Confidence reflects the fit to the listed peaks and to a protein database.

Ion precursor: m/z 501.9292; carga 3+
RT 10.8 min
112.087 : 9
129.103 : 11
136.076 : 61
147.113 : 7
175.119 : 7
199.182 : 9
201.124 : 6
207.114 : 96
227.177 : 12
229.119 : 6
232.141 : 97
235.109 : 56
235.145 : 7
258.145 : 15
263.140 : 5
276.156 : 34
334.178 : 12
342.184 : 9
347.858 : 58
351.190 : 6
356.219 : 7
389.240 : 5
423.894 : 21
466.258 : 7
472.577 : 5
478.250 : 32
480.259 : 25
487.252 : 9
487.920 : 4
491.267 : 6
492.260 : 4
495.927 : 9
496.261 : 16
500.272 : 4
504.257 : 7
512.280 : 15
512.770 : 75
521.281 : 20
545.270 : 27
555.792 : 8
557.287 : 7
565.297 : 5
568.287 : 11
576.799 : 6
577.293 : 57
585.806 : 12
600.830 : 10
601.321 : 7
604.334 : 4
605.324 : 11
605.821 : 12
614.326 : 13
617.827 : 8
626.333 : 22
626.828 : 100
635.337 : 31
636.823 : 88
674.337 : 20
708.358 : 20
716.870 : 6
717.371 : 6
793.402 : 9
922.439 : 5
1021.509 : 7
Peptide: AYVEPSRRPTDGR
Estimated confidence: firm, 99%
Modified residues: none; Calculated monoisotopic mass: 1502.7590 Da; Explained intensity: 74%; Bonds covered: 8 of 12; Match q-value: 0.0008; Observed mass: 1502.766 Da; Specificity: one end was not made by the enzyme
Fragment annotation: 112.087 (immonium R-NH3), 136.076 (immonium Y), 175.119 (y1), 201.124 (int. VE-CO), 207.114 (a2), 229.119 (int. VE), 232.141 (y2), 235.109 (b2), 235.145 (int. YV-CO), 263.140 (int. YV), 334.178 (b3), 342.184 (y6-H2O++), 351.190 (y6++), 423.894 (y11+++), 478.250 (y12+++), 480.259 (b8++), 495.927 (precursor-H2O+++), 496.261 (precursor-H2O+++ 13C), 512.280 (y9-H2O++), 512.770 (y9-NH3++), 521.281 (y9++), 545.270 (y5), 576.799 (y10-H2O++), 577.293 (y10-NH3++), 585.806 (y10++), 626.333 (y11-H2O++), 626.828 (y11-NH3++), 635.337 (y11++), 636.823 (b11++), 708.358 (y12-NH3++), 716.870 (y12++), 717.371 (y12++ 13C)

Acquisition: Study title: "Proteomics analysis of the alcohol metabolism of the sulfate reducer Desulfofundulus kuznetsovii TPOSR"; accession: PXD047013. Source organism: Desulfofundulus sp. TPOSR. Cleaved with trypsin. Setup: Orbitrap Exploris 480, HCD.